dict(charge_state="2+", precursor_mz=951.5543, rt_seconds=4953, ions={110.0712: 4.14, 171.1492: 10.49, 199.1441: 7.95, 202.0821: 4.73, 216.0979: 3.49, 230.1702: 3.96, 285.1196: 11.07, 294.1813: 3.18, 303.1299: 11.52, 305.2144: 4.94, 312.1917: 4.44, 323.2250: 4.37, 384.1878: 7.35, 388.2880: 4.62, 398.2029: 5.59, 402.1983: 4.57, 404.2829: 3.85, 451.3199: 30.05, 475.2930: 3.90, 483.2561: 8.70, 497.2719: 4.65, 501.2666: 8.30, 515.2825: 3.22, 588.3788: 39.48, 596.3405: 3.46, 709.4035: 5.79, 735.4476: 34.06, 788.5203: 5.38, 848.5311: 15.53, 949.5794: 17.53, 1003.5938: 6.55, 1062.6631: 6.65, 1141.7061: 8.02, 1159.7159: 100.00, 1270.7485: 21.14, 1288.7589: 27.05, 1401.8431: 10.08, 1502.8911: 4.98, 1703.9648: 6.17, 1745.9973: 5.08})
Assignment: VVSNTIEPLTLFHK[+304.2071]
Conf.: very high, 99%
Modified residues: a TMTpro tag on K14; Precursor mass error: -0.3 ppm; Precursor neutral mass: 1901.094 Da; Residues the ladder does not order: S3-N4
Annotation:
| m/z | ion |
|---|---|
| 110.0712 | imm(H) |
| 171.1492 | a2 |
| 199.1441 | b2 |
| 202.0821 | internal SN |
| 216.0979 | internal NT |
| 285.1196 | internal SNT-18 |
| 294.1813 | internal PLT-18 |
| 303.1299 | internal SNT |
| 305.2144 | tag ion |
| 312.1917 | internal PLT |
| 402.1983 | internal VSNT |
| 451.3199 | y1 |
| 475.2930 | internal LTLF |
| 483.2561 | b5-18 |
| 501.2666 | b5 |
| 588.3788 | y2 |
| 596.3405 | b6-18 |
| 709.4035 | internal PLTLFH |
| 735.4476 | y3 |
| 848.5311 | y4 |
| 949.5794 | y5 |
| 1062.6631 | y6 |
| 1141.7061 | y7-18 |
| 1159.7159 | y7 |
| 1270.7485 | y8-18 |
| 1288.7589 | y8 |
| 1401.8431 | y9 |
| 1502.8911 | y10 |
| 1703.9648 | y12 |

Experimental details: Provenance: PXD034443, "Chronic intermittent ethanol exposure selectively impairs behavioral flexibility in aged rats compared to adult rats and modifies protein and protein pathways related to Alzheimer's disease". The sample was prepared from Rattus norvegicus. Sample details: material: hippocampus; time: young adult (8 weeks old at start); tmt mix: ethanol gavage and water gavage rats; fraction: 9. The proteins underwent trypsin digestion. Tandem mass spectra were obtained on Q Exactive HF.